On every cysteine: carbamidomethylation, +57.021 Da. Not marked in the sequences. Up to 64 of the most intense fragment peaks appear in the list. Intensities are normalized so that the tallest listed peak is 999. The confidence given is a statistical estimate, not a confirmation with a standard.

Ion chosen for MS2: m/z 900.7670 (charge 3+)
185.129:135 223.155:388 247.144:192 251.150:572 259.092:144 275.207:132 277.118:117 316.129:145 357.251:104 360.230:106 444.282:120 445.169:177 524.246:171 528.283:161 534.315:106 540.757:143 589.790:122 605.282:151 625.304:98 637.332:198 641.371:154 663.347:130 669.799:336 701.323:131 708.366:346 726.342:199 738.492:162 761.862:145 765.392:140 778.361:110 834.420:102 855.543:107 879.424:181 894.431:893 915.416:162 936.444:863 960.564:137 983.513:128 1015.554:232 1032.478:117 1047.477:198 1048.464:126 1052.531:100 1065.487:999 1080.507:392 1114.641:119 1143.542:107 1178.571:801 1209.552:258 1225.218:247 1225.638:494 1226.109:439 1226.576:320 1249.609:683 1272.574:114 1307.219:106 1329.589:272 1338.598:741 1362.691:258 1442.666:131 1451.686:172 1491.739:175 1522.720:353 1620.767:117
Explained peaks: 275.207 -> y2 +KK, 663.347 -> y5 +EMQ, 879.424 -> y7 +SE, 936.444 -> y8 +G, 1065.487 -> y9 +E, 1178.571 -> y10 +I, 589.790 -> y10++, 1249.609 -> y11 +A, 625.304 -> y11++, 1362.691 -> y12 +L, 1491.739 -> y13 +E, 1620.767 -> y14 +E, 1032.478 -> y18++, 251.150 -> b2 +HL, 524.246 -> b5 +SGE, 637.332 -> b6 +L, 708.366 -> b7 +A, 765.392 -> b8 +G, 894.431 -> b9 +E, 1080.507 -> b10 +W, 540.757 -> b10++, 1209.552 -> b11 +E, 605.282 -> b11++, 1338.598 -> b12 +E, 669.799 -> b12++, 1451.686 -> b13 +L, 726.342 -> b13++, 1522.720 -> b14 +A, 761.862 -> b14++, 1047.477 -> y9-H2O, 1048.464 -> y9-NH3, 223.155 -> a2, 185.129 -> int(LA), 259.092 -> int(EE), 316.129 -> int(EW), 445.169 -> int(EWE)
Matches: {"HLSGELAGEWEELAIEGSEEMQKK": 0.99}
Chemical formula: C116H182N30O42S | Explained intensity: 70% | Bonds covered: 16 of 23 | Protein's organism: Nasonia vitripennis | Order not shown by the fragments: H1-L2, S3-E5, S18-E19, E20-Q22

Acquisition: Sample from Nasonia vitripennis. Digestion was done with trypsin. These spectra were measured on Q Exactive HF.